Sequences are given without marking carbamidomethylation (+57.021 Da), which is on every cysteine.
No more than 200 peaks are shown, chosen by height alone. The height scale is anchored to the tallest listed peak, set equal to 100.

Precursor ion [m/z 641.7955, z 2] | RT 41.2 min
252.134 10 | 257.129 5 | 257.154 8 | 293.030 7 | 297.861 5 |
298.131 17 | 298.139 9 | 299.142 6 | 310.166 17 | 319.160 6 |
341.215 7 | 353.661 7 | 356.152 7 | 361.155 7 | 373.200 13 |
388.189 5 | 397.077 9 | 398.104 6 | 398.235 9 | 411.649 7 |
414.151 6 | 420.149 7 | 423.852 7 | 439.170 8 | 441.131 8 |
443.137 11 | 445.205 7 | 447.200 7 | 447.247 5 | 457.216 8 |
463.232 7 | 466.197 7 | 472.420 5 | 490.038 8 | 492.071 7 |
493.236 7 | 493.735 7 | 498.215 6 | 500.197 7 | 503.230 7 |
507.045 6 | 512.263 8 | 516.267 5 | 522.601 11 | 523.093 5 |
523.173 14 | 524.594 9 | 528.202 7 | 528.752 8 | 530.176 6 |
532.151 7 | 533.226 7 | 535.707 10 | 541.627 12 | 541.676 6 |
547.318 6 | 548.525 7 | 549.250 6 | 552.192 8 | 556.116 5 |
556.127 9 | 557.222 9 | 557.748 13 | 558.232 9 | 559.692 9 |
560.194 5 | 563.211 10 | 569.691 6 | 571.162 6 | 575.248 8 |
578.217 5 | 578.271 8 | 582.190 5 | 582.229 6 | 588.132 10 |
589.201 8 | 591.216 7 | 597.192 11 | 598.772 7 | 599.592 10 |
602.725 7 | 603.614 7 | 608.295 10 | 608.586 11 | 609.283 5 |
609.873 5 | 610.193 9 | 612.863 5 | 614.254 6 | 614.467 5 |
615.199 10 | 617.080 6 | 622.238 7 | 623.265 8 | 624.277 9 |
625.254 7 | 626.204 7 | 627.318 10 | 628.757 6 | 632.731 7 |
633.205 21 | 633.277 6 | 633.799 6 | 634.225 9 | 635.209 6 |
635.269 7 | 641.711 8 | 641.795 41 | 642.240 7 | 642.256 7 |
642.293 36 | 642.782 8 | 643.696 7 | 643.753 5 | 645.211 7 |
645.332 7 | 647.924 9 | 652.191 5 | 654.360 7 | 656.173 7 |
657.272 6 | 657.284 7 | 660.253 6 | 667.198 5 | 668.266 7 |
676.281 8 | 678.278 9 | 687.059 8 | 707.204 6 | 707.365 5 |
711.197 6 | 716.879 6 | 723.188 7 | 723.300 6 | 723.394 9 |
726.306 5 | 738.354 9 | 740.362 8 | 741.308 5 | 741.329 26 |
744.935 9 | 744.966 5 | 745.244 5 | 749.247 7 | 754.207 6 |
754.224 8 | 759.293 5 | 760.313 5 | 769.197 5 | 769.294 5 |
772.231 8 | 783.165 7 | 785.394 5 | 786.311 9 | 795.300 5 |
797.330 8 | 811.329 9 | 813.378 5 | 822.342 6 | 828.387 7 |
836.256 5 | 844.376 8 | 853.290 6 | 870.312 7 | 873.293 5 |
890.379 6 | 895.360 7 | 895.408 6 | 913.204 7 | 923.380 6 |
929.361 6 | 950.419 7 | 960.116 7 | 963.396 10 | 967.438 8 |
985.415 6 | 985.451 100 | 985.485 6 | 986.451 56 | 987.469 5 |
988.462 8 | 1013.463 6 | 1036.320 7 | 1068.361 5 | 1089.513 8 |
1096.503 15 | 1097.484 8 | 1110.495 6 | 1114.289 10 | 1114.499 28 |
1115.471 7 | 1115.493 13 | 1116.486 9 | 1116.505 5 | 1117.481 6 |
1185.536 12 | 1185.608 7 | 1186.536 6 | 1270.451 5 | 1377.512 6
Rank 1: PAEPFDNTTYK
Est. probability: 99%
Mods: none
Formula: C58H83N13O20
Theoretical neutral mass: 1281.5877 Da
Precursor error: -8.8 ppm
Intensity explained: 25%
Measured neutral mass: 1281.576 Da
Peak assignments:
512.263	y4
741.329	y6
985.451	y8
493.236	y8++
1114.499	y9
557.748	y9++
1185.536	y10
298.139	b3
657.284	b6
608.295	y5-H2O
609.283	y5-NH3
967.438	y8-H2O
1096.503	y9-H2O
1097.484	y9-NH3
549.250	y9-NH3++
633.277	prec-NH3++
641.795	prec++
445.205	int. AEPF
493.735	y8++ isotope
642.293	prec++ isotope
986.451	y8 isotope
1186.536	y10 isotope

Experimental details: Sample conditions: organism: Macaca fascicularis; material: sperm. The digest was prepared with trypsin. Note that the instrument was timsTOF Pro.